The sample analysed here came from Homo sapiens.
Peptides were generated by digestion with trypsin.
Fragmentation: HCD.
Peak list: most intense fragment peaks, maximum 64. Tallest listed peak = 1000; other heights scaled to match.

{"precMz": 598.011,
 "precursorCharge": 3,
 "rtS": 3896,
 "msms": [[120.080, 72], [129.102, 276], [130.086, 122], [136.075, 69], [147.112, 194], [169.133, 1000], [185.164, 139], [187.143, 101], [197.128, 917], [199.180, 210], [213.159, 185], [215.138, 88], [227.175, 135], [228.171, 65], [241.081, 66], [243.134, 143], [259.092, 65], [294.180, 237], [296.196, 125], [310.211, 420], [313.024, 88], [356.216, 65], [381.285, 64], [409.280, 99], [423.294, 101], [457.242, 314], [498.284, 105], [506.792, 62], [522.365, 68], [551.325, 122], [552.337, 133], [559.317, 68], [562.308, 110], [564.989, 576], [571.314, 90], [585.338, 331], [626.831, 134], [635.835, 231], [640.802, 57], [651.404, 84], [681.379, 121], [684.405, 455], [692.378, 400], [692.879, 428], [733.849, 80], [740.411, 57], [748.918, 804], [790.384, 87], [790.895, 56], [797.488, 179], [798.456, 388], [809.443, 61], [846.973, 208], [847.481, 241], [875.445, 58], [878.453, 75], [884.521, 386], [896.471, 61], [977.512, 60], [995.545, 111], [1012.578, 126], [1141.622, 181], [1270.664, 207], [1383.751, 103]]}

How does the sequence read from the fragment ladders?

Precursor neutral mass is 1791.011 Da (m/z 598.011, charge state 3+).

y series read C-terminus first; origin at water plus a proton (19.018):
y1 147.112: +128.094 = K
y2 294.180: +147.068 = F
y3 457.242: +163.062 = Y
y4 585.338: +128.096 = K
y5 684.405: +99.067 = V
y6 797.488: +113.083 = L/I
y7 884.521: +87.033 = S
y8 1012.578: +128.057 = Q
y9 1141.622: +129.044 = E
y10 1270.664: +129.042 = E
y11 1383.751: +113.087 = L/I
From the final y ion to the whole peptide (MH+): 408.27 = a stretch of undetermined residues

Start at 1.007 (a proton) and follow the b series from the N-terminus:
b2 197.128: +196.121 = a mass that would fit P + V
b3 296.196: +99.068 = V
b4 409.280: +113.084 = L/I
b5 522.365: +113.085 = L/I
b6 651.404: +129.039 = E
b(n) 995.545: +344.141 = a stretch of undetermined residues

What the steps support is [196.121 Da]VLLEEQSLVKYFK; they leave the rest open. Any L could be I.

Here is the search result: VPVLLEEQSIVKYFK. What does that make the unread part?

Gap 196.121 -> VP (196.121)
Calculated mass 1791.018 Da; observed 1791.011 Da.

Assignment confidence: secure
Fragment assignments:
* 120.080 = immonium F
* 129.102 = y1-18
* 130.086 = y1-17
* 136.075 = immonium Y
* 147.112 = y1
* 169.133 = a2
* 185.164 = internal VL-28
* 197.128 = b2
* 199.180 = internal LL-28
* 213.159 = internal VL
* 215.138 = internal LE-28
* 227.175 = internal LL
* 228.171 = internal VK
* 241.081 = internal EE-18
* 243.134 = internal LE
* 259.092 = internal EE
* 294.180 = y2
* 296.196 = b3
* 310.211 = internal PVL
* 356.216 = internal LLE
* 381.285 = a4
* 409.280 = b4
* 423.294 = internal PVLL
* 457.242 = y3
* 498.284 = y8-17^2
* 506.792 = y8^2
* 522.365 = b5
* 552.337 = internal PVLLE
* 562.308 = y9-18^2
* 564.989 = y14^3
* 571.314 = y9^2
* 585.338 = y4
* 626.831 = y10-18^2
* 635.835 = y10^2
* 651.404 = b6
* 681.379 = internal PVLLEE
* 684.405 = y5
* 692.378 = y11^2
* 692.879 = y11^2 M+1
* 740.411 = y12-17^2
* 748.918 = y12^2
* 797.488 = y6
* 798.456 = y13^2
* 846.973 = y14^2
* 847.481 = y14^2 M+1
* 884.521 = y7
* 995.545 = b9
* 1012.578 = y8
* 1141.622 = y9
* 1270.664 = y10
* 1383.751 = y11